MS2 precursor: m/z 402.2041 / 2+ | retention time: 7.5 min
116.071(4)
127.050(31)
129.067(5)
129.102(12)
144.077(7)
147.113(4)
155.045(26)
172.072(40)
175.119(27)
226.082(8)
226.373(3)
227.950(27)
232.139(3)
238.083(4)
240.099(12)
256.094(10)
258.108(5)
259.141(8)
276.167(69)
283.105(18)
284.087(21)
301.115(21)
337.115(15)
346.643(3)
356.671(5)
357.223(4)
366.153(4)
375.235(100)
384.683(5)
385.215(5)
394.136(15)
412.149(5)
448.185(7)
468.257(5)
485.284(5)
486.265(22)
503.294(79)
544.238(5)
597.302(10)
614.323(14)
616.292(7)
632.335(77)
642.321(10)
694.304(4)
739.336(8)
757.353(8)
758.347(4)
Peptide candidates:
1. GNEQVTR 99%
Chemical formula: C31H54N12O13
Precursor mass error: +0.4 ppm
Intensity explained: 71%
Observed mass: 802.394 Da
Specificity: one end was not made by the enzyme
Peak labels:
116.071(4) (?)
127.050(31) (?)
129.067(5) (?)
129.102(12) (?)
144.077(7) (a2)
147.113(4) (?)
155.045(26) (b2-NH3)
172.072(40) (b2)
175.119(27) (y1)
226.082(8) (?)
226.373(3) (?)
227.950(27) (?)
232.139(3) (?)
238.083(4) (?)
240.099(12) (internal EQ-H2O)
256.094(10) (?)
258.108(5) (internal EQ)
259.141(8) (y2-NH3)
276.167(69) (y2)
283.105(18) (b3-H2O)
284.087(21) (b3-NH3)
301.115(21) (b3)
337.115(15) (?)
346.643(3) (?)
356.671(5) (?)
357.223(4) (y3-H2O)
366.153(4) (?)
375.235(100) (y3)
384.683(5) (?)
385.215(5) (?)
394.136(15) (?)
412.149(5) (b4-NH3)
448.185(7) (?)
468.257(5) (?)
485.284(5) (y4-H2O)
486.265(22) (y4-NH3)
503.294(79) (y4)
544.238(5) (?)
597.302(10) (?)
614.323(14) (y5-H2O)
616.292(7) (?)
632.335(77) (y5)
642.321(10) (?)
694.304(4) (?)
739.336(8) (?)
757.353(8) (?)
758.347(4) (?)

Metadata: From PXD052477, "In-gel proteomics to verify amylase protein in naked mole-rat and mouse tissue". Species in the dataset: Mus musculus and Heterocephalus glaber. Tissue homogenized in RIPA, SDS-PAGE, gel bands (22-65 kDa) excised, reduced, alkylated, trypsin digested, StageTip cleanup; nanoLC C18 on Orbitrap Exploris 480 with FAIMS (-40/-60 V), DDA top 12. Sample details: extract: in-gel tryptic digest. Digestion enzyme: trypsin. Instrument: Orbitrap Exploris 480 (fragmentation by HCD).